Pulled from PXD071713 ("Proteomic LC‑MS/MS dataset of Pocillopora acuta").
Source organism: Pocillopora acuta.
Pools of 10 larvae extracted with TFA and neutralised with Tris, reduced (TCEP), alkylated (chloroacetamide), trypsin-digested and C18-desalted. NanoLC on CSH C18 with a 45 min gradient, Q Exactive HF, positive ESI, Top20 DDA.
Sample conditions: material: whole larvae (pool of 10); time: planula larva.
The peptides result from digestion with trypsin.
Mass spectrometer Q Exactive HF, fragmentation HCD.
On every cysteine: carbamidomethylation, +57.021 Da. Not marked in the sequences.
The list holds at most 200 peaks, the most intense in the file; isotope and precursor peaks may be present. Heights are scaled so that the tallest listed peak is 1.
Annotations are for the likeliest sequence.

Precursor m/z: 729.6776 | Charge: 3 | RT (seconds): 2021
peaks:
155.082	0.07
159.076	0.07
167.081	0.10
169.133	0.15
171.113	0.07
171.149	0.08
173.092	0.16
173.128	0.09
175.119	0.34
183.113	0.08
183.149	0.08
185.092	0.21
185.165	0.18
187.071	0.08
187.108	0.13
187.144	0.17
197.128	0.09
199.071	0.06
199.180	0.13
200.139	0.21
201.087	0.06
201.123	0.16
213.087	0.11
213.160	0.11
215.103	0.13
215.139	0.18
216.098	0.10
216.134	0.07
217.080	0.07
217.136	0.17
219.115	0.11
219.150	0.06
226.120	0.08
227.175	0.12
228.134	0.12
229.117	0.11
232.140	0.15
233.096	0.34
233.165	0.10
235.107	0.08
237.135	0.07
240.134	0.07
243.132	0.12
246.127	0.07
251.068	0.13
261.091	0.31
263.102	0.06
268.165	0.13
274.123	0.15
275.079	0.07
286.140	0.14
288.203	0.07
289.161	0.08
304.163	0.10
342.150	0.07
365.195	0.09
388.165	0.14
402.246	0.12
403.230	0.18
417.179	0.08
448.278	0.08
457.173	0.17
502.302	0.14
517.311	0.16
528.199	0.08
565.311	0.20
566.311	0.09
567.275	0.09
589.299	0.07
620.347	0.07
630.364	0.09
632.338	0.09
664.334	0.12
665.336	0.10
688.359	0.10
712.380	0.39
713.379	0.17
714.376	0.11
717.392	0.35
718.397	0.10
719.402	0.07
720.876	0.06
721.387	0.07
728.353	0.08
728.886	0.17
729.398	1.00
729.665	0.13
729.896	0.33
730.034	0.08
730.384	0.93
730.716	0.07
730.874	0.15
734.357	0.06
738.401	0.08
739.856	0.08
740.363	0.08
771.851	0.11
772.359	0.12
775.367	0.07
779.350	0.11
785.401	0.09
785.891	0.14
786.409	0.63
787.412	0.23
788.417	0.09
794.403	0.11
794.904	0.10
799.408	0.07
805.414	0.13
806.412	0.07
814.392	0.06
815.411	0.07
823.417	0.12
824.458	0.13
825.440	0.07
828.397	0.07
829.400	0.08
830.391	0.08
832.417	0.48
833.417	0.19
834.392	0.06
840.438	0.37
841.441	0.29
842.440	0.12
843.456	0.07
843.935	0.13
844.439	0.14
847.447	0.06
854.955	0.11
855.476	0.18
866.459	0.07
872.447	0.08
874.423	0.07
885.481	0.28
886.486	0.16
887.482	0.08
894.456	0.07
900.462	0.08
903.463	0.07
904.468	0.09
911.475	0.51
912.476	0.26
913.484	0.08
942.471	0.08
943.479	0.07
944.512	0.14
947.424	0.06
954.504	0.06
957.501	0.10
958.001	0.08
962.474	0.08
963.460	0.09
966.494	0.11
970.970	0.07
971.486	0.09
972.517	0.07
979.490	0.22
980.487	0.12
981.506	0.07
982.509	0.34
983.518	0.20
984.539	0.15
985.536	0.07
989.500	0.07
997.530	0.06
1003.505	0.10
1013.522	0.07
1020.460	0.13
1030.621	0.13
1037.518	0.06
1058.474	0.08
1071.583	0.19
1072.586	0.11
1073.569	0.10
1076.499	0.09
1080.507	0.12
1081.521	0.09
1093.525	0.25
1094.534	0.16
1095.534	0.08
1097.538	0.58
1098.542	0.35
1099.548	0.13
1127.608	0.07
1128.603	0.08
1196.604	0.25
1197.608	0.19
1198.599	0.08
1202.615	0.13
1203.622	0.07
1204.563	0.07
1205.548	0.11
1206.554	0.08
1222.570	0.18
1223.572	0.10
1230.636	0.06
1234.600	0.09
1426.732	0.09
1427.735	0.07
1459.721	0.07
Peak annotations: b2-18 at 155.082, b2 at 173.092, y1 at 175.119, b3-18 at 268.165, y2 at 304.163, y3 at 403.230, y4 at 502.302, y5 at 630.364, y6 at 717.392, y6 iso1 at 718.397, y6 iso2 at 719.402, y7-18 at 814.392, y7 at 832.417, y7 iso1 at 833.417, b9-18 at 947.424, y8-17 at 962.474, y8 at 979.490, y8 iso1 at 980.487, y18^2 at 1058.474, y9-17 at 1076.499, y9 at 1093.525, y9 iso1 at 1094.534, y9 iso2 at 1095.534, y10-18 at 1204.563, y10-17 at 1205.548, y10-17 iso1 at 1206.554, y10 at 1222.570, y10 iso1 at 1223.572
Candidate sequences:
1. ATLTASM(ox)CLENFDSQVVER	0.90
Elemental formula: C90H147N25O34S2; Calculated monoisotopic mass: 2185.9984 Da; Error: +5.8 ppm; Matched intensity: 15%; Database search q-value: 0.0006; Precursor neutral mass: 2186.011 Da
Likely also present: AKIDMTDKLVSVVGPDSVVGR (3+, m/z 729.40): b2 at 200.139, y2 at 232.140, y5 at 517.311, y6 at 632.338, b7 at 775.367, y8 at 786.409, y9 at 885.481, b8 at 903.463, y11 at 1071.583